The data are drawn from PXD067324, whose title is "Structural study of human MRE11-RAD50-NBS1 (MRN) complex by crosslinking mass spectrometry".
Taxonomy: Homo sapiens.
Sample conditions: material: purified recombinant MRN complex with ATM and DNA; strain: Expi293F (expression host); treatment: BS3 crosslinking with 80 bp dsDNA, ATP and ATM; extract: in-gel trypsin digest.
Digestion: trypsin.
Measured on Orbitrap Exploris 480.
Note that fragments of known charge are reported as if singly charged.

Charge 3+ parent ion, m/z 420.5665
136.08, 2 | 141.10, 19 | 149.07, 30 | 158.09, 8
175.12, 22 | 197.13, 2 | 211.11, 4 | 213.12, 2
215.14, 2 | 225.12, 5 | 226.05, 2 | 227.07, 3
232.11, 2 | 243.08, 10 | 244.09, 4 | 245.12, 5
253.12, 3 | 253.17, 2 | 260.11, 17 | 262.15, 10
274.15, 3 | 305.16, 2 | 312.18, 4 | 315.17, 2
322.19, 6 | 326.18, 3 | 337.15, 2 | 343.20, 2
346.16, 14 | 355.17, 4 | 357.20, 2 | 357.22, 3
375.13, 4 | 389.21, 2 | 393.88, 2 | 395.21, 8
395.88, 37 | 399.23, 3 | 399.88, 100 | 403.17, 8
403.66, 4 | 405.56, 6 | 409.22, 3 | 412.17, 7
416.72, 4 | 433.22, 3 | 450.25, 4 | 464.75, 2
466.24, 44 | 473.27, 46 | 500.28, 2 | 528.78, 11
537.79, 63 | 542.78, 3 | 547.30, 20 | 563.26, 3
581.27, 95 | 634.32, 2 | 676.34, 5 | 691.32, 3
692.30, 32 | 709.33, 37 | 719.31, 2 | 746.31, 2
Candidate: K[Carbamidomethyl]ELREPQFR (confidence 85%)
Modifications: carbamidomethylation on K1; Molecular formula: C55H90N18O16; Theoretical neutral mass: 1258.6782 Da; Explained intensity: 27%; Source protein: DNA repair protein RAD50 (RAD50, Q92878); Organism: Homo sapiens
Peak annotations: 175.12 = y1 +R, 322.19 = y2 +F, 450.25 = y3 +Q, 547.30 = y4 +P, 274.15 = y4^2, 676.34 = y5 +E, 416.72 = y6^2 +R, 473.27 = y7^2 +L, 537.79 = y8^2 +E, 315.17 = b2 +K[Carbamidomethyl]E, 357.20 = b5^2 +LRE, 158.09 = y1-NH3, 305.16 = y2-NH3, 433.22 = y3-NH3, 464.75 = y7-NH3^2, 528.78 = y8-H2O^2, 399.23 = internal ELR